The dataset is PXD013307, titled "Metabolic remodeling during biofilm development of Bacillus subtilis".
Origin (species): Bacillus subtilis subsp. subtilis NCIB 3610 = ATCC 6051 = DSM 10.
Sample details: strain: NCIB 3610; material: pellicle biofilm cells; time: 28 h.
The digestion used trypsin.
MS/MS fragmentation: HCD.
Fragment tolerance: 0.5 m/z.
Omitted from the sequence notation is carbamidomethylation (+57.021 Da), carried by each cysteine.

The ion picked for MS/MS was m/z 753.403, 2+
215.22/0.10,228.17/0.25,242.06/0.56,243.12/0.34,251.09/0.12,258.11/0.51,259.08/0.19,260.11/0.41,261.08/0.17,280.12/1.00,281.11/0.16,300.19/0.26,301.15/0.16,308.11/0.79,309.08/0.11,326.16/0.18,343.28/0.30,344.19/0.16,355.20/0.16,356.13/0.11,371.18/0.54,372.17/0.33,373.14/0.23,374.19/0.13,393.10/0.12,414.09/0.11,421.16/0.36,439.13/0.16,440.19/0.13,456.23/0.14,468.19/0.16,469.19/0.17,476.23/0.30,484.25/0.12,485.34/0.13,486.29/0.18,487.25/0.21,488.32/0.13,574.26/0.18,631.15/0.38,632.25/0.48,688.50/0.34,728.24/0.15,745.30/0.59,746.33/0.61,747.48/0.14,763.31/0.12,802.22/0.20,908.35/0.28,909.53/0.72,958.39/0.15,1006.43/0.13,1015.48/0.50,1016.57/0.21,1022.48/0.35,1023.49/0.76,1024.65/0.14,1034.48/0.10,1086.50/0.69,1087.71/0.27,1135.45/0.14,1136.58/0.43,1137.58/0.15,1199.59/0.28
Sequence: LAGELNYNGSNILK
Estimated confidence: high
Modifications: none
Molecular formula: C66H108N18O22
Theoretical neutral mass: 1504.7886 Da
Share of listed intensity explained: 21%
Protein match: Phosphate import ATP-binding protein PstB 1 (pstB1, P46342)
Protein positions: 71-84
Fragment annotation:
242.06  b3
260.11  y2
355.20  y3-H2O
371.18  b4
456.23  a5
469.19  y4-H2O
484.25  b5
487.25  y4
574.26  y5
745.30  y7
908.35  y8
1022.48  y9
1135.45  y10